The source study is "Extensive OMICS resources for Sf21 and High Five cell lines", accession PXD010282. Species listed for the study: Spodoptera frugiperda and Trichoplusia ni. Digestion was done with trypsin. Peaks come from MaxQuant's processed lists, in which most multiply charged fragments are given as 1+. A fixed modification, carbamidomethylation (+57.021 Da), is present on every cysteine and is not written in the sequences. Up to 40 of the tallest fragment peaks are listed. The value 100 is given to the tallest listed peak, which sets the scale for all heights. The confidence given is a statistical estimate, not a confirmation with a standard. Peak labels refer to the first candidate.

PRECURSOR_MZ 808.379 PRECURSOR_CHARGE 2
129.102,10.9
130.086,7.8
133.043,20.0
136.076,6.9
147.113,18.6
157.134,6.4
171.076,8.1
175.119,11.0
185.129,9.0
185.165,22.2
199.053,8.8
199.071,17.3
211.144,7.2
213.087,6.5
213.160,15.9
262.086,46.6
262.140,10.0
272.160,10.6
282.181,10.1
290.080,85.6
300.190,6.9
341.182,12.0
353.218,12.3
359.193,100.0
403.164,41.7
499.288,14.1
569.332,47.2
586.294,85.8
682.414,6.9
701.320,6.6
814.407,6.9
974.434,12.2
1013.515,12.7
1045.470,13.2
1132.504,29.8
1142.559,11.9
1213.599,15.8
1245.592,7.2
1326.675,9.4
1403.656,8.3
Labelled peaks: 147.113 y1 +K, 262.140 y2 +D, 359.193 y3 +P, 569.332 y5 +PL, 682.414 y6 +L, 1013.515 y9 +SDE, 1142.559 y10 +E, 1213.599 y11 +A, 1326.675 y12 +L, 290.080 b2 +CE, 403.164 b3 +L, 129.102 y1-H2O, 130.086 y1-NH3, 341.182 y3-H2O, 133.043 a1, 262.086 a2, 157.134 int(LA-CO), 185.129 int(LA), 211.144 int(LP), 213.087 int(PD)
Call: CELAESDELPLPDK - confident, 99%
Molecular formula: C68H110N16O27S
Calculated mass: 1614.7447 Da
Intensity explained: 61%
Stretches of unproven order: C1-E2, S6-E8, P10-L11